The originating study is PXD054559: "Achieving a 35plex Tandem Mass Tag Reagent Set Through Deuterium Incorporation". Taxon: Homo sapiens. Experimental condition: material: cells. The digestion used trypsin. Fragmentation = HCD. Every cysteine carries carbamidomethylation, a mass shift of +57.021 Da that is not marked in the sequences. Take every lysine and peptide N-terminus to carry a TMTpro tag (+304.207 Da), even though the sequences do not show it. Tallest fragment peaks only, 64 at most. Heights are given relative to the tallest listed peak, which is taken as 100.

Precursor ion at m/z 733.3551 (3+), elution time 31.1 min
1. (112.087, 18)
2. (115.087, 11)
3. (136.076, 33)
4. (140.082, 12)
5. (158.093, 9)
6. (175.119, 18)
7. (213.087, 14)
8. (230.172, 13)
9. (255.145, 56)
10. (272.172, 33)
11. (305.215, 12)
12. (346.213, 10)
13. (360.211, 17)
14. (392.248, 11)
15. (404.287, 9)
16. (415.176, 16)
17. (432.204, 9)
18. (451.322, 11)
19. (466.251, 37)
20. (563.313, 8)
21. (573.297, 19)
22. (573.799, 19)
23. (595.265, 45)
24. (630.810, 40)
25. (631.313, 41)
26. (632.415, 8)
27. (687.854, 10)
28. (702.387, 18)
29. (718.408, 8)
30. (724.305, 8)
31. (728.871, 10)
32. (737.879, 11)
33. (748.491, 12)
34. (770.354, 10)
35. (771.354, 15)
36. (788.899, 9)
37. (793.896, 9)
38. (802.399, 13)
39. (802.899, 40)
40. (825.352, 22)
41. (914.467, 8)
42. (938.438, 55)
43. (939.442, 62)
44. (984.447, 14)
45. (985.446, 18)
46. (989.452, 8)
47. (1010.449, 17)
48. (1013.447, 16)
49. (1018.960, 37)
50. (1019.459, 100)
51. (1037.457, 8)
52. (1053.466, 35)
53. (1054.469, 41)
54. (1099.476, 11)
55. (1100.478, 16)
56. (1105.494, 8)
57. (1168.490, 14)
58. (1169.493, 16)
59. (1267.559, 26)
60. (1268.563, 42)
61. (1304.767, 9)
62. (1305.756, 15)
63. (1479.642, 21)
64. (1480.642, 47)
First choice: SGNRPDVDDITEYCPR (99%)
Theoretical neutral mass: 2197.0394 Da
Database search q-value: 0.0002
Source protein: Receptor-interacting serine/threonine-protein kinase 1 (RIPK1, Q13546)
Protein positions: 243-258
Neutral mass: 2197.043 Da
Stretches of unproven order: G2-N3, P5-D6
Peak labels:
  175.119 y1 +R
  272.172 y2 +P
  432.204 y3 +C
  595.265 y4 +Y
  724.305 y5 +E
  825.352 y6 +T
  938.438 y7 +I
  1053.466 y8 +D
  1168.490 y9 +D
  1267.559 y10 +V
  1479.642 y12 +PD
  392.248 b1 +S
  563.313 b3 +GN
  360.211 b4^2+ +R
  466.251 b6^2+ +PD
  573.297 b8^2+ +VD
  630.810 b9^2+ +D
  737.879 b11^2+ +IT
  802.399 b12^2+ +E
  158.093 y1-NH3
  255.145 y2-NH3
  415.176 y3-NH3
  702.387 b4-NH3
  914.467 b6-NH3
  728.871 b11-H2O^2+
  793.896 b12-NH3^2+
  213.087 internal-PD
  112.087 imm. R-NH3
  136.076 imm. Y
  305.215 cleaved tag
  573.799 b8^2+ 13C
  631.313 b9^2+ 13C
  939.442 y7 13C
  1054.469 y8 13C
  1169.493 y9 13C